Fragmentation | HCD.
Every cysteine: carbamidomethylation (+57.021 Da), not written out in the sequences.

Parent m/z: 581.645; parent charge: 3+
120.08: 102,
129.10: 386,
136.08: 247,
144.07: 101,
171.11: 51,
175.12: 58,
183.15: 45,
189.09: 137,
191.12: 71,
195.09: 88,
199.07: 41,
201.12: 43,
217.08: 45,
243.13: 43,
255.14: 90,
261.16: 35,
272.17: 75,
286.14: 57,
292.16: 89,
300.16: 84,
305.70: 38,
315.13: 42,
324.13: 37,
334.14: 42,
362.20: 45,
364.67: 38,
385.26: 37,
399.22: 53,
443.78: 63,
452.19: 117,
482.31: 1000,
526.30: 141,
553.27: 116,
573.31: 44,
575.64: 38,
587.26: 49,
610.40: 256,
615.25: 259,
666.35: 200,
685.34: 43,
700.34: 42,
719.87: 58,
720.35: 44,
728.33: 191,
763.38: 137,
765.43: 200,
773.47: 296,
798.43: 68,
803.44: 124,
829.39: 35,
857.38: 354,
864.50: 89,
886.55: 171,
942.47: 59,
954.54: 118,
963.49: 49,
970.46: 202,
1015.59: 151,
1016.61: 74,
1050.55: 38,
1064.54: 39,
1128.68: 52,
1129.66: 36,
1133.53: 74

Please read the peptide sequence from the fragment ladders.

The precursor ion (m/z 581.645, charge 3+) has a neutral mass of 1741.913 Da.

y ladder, read from the C-terminal end, beginning with water plus a proton (19.018):
y1 175.12: +156.10 = R
y2 272.17: +97.05 = P
y3 385.26: +113.09 = L/I
y4 482.31: +97.05 = P
y5 610.40: +128.09 = K
y6 773.47: +163.07 = Y
y7 886.55: +113.08 = L/I
y8 1015.59: +129.04 = E
y9 1128.68: +113.09 = L/I
Last y ion to whole peptide (MH+): 614.24 = a gap, left open

b series read N-terminus first; origin at a proton (1.007):
b2 195.09: +194.08 = maybe G + H; order not shown
b3 324.13: +129.04 = E
b4 452.19: +128.06 = Q
b5 615.25: +163.06 = Y
b6 728.33: +113.08 = L/I
b7 857.38: +129.05 = E
b8 970.46: +113.08 = L/I
b9 1133.53: +163.07 = Y

The steps fix <gap 194.08>EQYLELYKPLPR, where a mass stands for residues that they leave open. I and L are not distinguished.

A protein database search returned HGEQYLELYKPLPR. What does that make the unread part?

- HG: calculated 194.080, observed 194.08
Its calculated mass is 1741.915 Da, and the precursor gives 1741.913.

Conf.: secure
Fragment ions: 175.12 is y1; 272.17 is y2; 385.26 is y3; 482.31 is y4; 610.40 is y5; 305.70 is y5++; 773.47 is y6; 886.55 is y7; 443.78 is y7++; 1015.59 is y8; 1128.68 is y9; 803.44 is y13++; 195.09 is b2; 324.13 is b3; 452.19 is b4; 615.25 is b5; 728.33 is b6; 364.67 is b6++; 857.38 is b7; 970.46 is b8; 1133.53 is b9; 255.14 is y2-NH3; 587.26 is a5; 700.34 is a6; 829.39 is a7; 942.47 is a8; 575.64 is p-H2O+++; 243.13 is int LE; 292.16 is int YK; 315.13 is int GEQ; 136.08 is imm Y